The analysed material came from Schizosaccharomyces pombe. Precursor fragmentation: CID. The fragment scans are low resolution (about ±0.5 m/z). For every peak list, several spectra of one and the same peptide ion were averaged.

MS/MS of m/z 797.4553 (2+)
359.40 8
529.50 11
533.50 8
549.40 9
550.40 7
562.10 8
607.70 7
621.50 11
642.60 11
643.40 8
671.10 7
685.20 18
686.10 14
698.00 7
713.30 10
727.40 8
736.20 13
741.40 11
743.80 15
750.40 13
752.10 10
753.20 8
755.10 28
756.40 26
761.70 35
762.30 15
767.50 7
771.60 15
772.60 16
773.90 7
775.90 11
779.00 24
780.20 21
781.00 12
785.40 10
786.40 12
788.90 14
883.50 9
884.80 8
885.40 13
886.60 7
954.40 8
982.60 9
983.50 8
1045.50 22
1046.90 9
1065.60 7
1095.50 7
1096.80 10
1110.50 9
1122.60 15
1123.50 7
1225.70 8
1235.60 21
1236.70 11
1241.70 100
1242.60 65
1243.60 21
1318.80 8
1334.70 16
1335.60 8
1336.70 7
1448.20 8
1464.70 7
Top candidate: E(pyro)LKPVC(cam)NELGIVLK [0.99]
Modified residues: cyclisation to pyroglutamate on E1 and carbamidomethylation on C6
Elemental formula: C72H124N18O20S
Share of listed intensity explained: 41%
Bonds covered: 9 of 13
Labelled peaks: 359.40 = y3; 529.50 = y5; 533.50 = b9 2+; 549.40 = b5; 621.50 = y11 2+; 642.60 = y6; 771.60 = y7; 885.40 = y8; 886.60 = y8 M+1; 1045.50 = y9; 1065.60 = b9; 1122.60 = b10; 1123.50 = b10 M+1; 1235.60 = b11; 1236.70 = b11 M+1; 1241.70 = y11; 1242.60 = y11 M+1; 1334.70 = b12; 1335.60 = b12 M+1; 1464.70 = y13-H2O